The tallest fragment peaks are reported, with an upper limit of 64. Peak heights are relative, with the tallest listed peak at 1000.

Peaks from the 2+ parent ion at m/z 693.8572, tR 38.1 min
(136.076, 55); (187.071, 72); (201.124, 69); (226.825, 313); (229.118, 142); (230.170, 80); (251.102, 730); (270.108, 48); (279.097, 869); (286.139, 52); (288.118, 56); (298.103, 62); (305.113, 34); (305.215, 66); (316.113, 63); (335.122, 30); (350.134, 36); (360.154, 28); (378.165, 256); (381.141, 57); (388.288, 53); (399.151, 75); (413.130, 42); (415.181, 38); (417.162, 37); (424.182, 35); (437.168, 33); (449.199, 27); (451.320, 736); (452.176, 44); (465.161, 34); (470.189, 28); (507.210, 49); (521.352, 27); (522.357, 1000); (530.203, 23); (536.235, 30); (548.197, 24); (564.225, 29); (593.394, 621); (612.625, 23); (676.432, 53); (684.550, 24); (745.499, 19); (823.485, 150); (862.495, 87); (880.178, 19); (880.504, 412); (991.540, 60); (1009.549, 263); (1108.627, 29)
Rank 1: DYVEGETAAK[TMTpro] - 99%
Molecular formula: C54[13C]7H96N12[15N]2O22
Calculated mass: 1385.6999 Da
Mass error: -0.0 ppm
Intensity explained: 85%
Cleavages seen: 7 of 9
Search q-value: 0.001
Order not fixed by the main ion series: D1-Y2, E6-T7
Interpreted peaks:
ion	m/z
Imm-Y	136.076
internal EG	187.071
internal VE-CO	201.124
internal VE	229.118
a2	251.102
internal GET-H2O	270.108
b2	279.097
internal VEG	286.139
internal GET	288.118
internal EGE-H2O	298.103
tag ion	305.215
internal EGE	316.113
b3-H2O	360.154
b3	378.165
internal VEGE	415.181
internal EGET	417.162
y1	451.320
b4	507.210
y2	522.357
a5	536.235
b5	564.225
y3	593.394
y4-H2O	676.432
y5	823.485
y6-H2O	862.495
y6	880.504
y7-H2O	991.540
y7	1009.549

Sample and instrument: Digest: trypsin. MS used: Orbitrap Fusion Lumos.